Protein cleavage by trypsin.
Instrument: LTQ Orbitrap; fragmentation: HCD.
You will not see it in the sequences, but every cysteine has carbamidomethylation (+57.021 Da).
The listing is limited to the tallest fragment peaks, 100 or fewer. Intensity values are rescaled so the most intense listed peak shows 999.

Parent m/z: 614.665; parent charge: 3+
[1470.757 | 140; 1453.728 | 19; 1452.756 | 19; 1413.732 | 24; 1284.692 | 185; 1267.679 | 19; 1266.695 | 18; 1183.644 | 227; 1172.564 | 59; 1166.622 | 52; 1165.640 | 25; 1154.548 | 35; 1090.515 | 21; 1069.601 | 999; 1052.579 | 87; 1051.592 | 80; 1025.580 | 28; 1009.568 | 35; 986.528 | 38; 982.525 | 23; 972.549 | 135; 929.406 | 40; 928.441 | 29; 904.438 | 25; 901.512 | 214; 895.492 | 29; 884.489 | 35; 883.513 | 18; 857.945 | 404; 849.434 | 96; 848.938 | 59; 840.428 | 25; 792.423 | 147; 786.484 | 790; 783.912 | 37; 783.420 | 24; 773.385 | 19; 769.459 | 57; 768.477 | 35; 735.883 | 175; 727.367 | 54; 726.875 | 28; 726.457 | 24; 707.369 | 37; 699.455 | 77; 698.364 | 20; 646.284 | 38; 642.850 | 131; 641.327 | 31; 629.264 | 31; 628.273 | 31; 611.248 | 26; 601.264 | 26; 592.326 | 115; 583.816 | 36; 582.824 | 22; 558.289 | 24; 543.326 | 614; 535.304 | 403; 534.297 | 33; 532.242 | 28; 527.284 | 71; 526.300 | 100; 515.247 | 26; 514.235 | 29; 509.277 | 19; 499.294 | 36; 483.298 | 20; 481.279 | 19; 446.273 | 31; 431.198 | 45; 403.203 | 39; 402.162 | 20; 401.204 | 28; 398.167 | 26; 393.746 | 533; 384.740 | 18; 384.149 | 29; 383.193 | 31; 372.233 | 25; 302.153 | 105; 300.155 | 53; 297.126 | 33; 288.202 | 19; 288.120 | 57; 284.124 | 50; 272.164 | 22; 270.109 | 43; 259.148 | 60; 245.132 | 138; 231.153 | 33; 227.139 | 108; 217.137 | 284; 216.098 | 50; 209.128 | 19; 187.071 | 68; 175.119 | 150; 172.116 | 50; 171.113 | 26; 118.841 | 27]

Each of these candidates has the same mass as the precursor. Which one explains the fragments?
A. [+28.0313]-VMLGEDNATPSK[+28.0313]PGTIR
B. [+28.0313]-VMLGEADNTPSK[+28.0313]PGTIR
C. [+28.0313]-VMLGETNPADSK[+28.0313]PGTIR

[+28.0313]-VMLGETNPADSK[+28.0313]PGTIR, option C.

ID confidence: highly likely, 90%
Peak annotations:
171.113,internal-LG
175.119,y1
187.071,internal-GE
216.098,internal-TN
217.137,internal-ML-CO
231.153,a2
245.132,internal-ML
259.148,b2
270.109,internal-GET-H2O
272.164,y5 2+
284.124,internal-PAD
288.120,internal-GET
288.202,y2
300.155,internal-LGE
302.153,internal-MLG
372.233,b3
384.740,y7-H2O 2+
393.746,y7 2+
398.167,internal-NPAD
401.204,internal-LGET
402.162,internal-GETN
431.198,internal-MLGE
446.273,y4
526.300,y5-NH3
527.284,internal-PADSK[+28.0313]
535.304,y10 2+
543.326,y5
583.816,y11-NH3 2+
592.326,y11 2+
642.850,y12 2+
698.364,y13-H2O 2+
699.455,y6
707.369,y13 2+
726.875,y14-H2O 2+
727.367,b14 2+
735.883,y14 2+
768.477,y7-H2O
769.459,y7-NH3
773.385,b7
783.420,y15-H2O 2+
783.912,y15-NH3 2+
786.484,y7
792.423,y15 2+
848.938,y16-H2O 2+
849.434,y16-NH3 2+
857.945,y16 2+
884.489,y8-NH3
901.512,y8
972.549,y9
1051.592,y10-H2O
1052.579,y10-NH3
1069.601,y10
1165.640,y11-H2O
1166.622,y11-NH3
1183.644,y11
1284.692,y12
1413.732,y13
1452.756,y14-H2O
1453.728,b14
1470.757,y14